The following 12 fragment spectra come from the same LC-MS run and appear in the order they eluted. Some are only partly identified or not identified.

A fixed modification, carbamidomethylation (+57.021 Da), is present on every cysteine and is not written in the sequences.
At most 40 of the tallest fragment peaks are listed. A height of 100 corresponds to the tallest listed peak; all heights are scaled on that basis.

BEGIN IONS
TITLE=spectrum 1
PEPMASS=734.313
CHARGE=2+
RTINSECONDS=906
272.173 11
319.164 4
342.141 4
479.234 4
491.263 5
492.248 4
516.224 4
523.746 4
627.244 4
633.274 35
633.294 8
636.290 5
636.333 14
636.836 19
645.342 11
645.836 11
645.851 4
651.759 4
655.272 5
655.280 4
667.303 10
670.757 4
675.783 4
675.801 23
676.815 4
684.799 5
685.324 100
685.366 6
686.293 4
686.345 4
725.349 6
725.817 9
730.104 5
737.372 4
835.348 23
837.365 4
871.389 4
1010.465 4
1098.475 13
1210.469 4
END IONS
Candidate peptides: {"SAGAGS[+79.9663]PARPPS[+79.9663]PR": "75%", "S[+79.9663]AGAGSPARPPS[+79.9663]PR": "15%"}
What each peak is, taking the likeliest candidate:
- 272.173: y2+
- 633.274: y5+
- 479.234: y8++
- 655.280: y12++
- 835.348: b9+
- 737.372: b9-H3PO4+
- 1098.475: b12-H3PO4+
- 685.324: precursor-H3PO4++

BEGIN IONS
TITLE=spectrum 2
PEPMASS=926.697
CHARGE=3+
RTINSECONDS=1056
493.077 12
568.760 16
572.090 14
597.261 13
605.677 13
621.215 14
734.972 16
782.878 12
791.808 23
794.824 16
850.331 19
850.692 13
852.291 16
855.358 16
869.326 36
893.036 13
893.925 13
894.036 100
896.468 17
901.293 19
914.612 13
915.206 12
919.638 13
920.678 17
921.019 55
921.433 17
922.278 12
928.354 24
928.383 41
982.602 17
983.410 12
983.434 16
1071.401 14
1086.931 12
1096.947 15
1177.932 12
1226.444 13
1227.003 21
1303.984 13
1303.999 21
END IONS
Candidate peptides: {"ATGPPSQNSNIGTGRGS[+79.9663]EGDCS[+79.9663]PEDK": "30%", "ATGPPSQNS[+79.9663]NIGTGRGSEGDCS[+79.9663]PEDK": "10%", "ATGPPS[+79.9663]QNSNIGTGRGSEGDCS[+79.9663]PEDK": "5%", "anything else": "55%"}
What each peak is, taking the likeliest candidate:
- 1177.932: y21++
- 1226.444: y22++
- 850.331: y23+++
- 782.878: b17-H3PO4++
- 1096.947: b22-H3PO4++
- 894.036: precursor-H3PO4+++
- 920.678: precursor-H2O+++
- 921.019: precursor-NH3+++

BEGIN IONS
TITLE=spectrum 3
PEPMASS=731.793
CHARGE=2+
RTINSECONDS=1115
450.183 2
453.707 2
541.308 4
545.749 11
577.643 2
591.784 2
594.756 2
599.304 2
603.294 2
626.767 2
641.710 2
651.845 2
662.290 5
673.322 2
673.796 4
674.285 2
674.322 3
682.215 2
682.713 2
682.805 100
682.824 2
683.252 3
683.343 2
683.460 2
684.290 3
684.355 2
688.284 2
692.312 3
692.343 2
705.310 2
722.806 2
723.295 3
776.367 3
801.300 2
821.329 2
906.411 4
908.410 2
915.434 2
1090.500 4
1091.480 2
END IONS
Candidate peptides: {"FRDQDLAS[+79.9663]CDR": "60%", "anything else": "40%"}
What each peak is:
- 450.183: y3+
- 801.300: y6+
- 662.290: b5+
- 915.434: b8-H3PO4+
- 682.805: precursor-H3PO4++

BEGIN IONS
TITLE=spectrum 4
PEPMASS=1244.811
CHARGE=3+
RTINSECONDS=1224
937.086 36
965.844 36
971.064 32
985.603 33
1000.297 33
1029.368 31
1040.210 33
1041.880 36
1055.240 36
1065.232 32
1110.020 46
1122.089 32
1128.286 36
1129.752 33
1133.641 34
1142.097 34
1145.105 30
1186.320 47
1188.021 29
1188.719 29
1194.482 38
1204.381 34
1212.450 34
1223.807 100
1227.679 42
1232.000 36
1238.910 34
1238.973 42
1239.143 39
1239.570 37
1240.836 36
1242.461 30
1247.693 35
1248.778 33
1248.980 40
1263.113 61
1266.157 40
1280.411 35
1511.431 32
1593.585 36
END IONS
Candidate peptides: no confident match

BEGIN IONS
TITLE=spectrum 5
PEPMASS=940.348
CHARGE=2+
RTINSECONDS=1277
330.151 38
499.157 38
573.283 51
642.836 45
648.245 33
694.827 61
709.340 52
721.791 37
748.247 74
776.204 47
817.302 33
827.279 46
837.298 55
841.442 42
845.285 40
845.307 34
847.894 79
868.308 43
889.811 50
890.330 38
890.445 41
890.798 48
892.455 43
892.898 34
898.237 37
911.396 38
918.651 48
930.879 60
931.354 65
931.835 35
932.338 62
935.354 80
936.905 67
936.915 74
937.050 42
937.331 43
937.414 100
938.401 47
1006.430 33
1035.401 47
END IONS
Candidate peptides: {"TPMY[+79.9663]GSQTPMY[+79.9663]GSGSR": "15%", "TPMYGS[+79.9663]QTPMY[+79.9663]GSGSR": "15%", "TPMYGS[+79.9663]QTPMYGS[+79.9663]GSR": "10%", "T[+79.9663]PMYGSQTPMYGS[+79.9663]GSR": "10%", "anything else": "50%"}
What each peak is, taking the likeliest candidate:
- 837.298: y7+
- 1035.401: y9+
- 889.811: y15++
- 330.151: b3+
- 845.285: b7+
- 827.279: b7-H2O+
- 817.302: a7+
- 931.354: precursor-H2O++
- 931.835: precursor-NH3++
- 932.338: precursor-NH3++ iso1

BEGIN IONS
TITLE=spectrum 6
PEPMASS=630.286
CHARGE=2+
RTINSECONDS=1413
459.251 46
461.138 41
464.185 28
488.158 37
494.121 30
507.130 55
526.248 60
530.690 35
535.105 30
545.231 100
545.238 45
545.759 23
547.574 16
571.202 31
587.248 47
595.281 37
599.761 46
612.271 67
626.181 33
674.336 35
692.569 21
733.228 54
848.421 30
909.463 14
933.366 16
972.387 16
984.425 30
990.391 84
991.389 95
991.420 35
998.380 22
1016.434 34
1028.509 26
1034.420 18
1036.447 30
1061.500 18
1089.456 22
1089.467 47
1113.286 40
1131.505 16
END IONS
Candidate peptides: {"AVVGY[+79.9663]EDGTIR": "85%", "AVVGYEDGT[+79.9663]IR": "5%"}
What each peak is, taking the likeliest candidate:
- 933.366: y7+
- 990.391: y8+
- 1089.467: y9+
- 545.231: y9++
- 972.387: b9+
- 991.389: y8+ iso1

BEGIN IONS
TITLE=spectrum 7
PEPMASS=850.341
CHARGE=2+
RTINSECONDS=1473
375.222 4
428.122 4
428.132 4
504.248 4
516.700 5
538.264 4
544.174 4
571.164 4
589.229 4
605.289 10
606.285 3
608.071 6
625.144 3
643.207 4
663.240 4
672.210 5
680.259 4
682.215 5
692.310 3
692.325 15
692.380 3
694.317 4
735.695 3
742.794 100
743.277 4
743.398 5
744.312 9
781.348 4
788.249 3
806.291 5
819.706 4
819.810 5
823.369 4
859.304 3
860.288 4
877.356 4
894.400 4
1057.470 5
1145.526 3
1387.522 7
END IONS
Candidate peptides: {"TNPY[+79.9663]SYAMSTEEAR": "95%"}
What each peak is:
- 504.248: y4+
- 605.289: y5+
- 692.325: y6+
- 823.369: y7+
- 894.400: y8+
- 1057.470: y9+
- 1387.522: y11+
- 742.794: y12++
- 643.207: b5+
- 806.291: b6+
- 877.356: y8-NH3+
- 859.304: b7-H2O+
- 860.288: b7-NH3+
- 428.122: internal-PY[+79.9663]S

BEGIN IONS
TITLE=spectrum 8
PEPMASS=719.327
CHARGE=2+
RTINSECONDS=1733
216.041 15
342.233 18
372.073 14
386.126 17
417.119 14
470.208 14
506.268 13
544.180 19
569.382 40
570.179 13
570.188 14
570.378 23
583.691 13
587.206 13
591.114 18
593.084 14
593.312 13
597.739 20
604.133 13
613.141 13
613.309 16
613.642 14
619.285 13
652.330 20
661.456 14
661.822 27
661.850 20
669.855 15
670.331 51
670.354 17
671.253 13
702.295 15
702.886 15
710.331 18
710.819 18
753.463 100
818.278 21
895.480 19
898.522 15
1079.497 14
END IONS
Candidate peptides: {"NSGSDGS[+79.9663]PSPLLAR": "40%", "NSGS[+79.9663]DGSPSPLLAR": "15%", "anything else": "45%"}
What each peak is, taking the likeliest candidate:
- 569.382: y5+
- 753.463: y7+
- 613.309: y13-H3PO4++
- 587.206: b7-H3PO4+
- 670.331: precursor-H3PO4++
- 710.331: precursor-H2O++
- 710.819: precursor-NH3++

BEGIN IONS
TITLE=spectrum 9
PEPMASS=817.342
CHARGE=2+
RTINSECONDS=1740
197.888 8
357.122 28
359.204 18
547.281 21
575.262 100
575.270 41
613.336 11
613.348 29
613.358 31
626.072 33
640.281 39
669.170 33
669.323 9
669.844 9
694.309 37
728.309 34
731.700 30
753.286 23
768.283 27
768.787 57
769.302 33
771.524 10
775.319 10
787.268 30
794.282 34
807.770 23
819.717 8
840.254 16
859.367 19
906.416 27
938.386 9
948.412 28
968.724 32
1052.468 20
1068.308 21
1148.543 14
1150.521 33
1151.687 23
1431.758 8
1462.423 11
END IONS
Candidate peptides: {"Y[+79.9663]LEPLYNDY[+79.9663]RK": "85%", "anything else": "15%"}
What each peak is:
- 775.319: y5+
- 938.386: y6+
- 357.122: b2+
- 859.367: b6+

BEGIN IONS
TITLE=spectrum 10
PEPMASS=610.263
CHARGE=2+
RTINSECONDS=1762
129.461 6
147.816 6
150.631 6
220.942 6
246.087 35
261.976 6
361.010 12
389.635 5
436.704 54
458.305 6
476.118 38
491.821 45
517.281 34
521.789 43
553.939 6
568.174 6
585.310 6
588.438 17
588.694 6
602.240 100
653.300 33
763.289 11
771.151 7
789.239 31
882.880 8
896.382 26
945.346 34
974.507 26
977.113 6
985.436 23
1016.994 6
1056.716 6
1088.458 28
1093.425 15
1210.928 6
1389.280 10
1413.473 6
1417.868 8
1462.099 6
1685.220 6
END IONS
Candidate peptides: {"MNITY[+79.9663]DNLR": "75%", "MNIT[+79.9663]YDNLR": "15%"}
What each peak is, taking the likeliest candidate:
- 517.281: y4+
- 1088.458: y8+
- 246.087: b2+

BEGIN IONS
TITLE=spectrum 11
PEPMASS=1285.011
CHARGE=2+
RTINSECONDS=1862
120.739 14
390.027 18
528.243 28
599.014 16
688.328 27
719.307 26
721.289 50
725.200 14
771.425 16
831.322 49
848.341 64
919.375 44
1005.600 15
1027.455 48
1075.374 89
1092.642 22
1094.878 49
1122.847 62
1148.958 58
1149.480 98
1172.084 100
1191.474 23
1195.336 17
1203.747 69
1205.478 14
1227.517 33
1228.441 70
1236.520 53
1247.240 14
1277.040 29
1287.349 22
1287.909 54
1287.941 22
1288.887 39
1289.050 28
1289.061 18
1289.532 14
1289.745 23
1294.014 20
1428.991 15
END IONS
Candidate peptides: {"TATCHSSSSPPIDAAS[+79.9663]AEPY[+79.9663]GFR": "40%", "T[+79.9663]ATCHSSSSPPIDAASAEPY[+79.9663]GFR": "5%", "anything else": "55%"}
What each peak is, taking the likeliest candidate:
- 848.341: y6+
- 1228.441: y10+
- 919.375: b9+
- 831.322: y6-NH3+
- 1148.958: b22-H3PO4++

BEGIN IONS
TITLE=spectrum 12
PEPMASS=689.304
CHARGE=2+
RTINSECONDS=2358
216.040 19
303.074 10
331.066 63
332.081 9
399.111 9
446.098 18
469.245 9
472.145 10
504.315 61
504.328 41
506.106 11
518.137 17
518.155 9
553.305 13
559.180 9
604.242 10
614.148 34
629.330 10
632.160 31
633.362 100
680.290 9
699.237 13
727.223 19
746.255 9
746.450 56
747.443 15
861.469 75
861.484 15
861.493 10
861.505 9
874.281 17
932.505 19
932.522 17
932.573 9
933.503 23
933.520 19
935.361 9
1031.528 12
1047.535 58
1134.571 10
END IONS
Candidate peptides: {"Y[+79.9663]SDADIEPFLK": "99%"}
What each peak is:
- 504.315: y4+
- 633.362: y5+
- 746.450: y6+
- 861.469: y7+
- 932.505: y8+
- 1047.535: y9+
- 1134.571: y10+
- 331.066: b2+
- 446.098: b3+
- 632.160: b5+
- 874.281: b7+
- 614.148: b5-H2O+
- 727.223: b6-H2O+
- 216.040: a1+
- 303.074: a2+
- 680.290: precursor-H2O++

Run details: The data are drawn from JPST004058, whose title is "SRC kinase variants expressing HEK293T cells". The biological source of the sample is Homo sapiens. Sample details: strain: HEK293T; material: cell lysate; extract: TiO2 phosphopeptide enrichment. Protein digestion was performed with trypsin.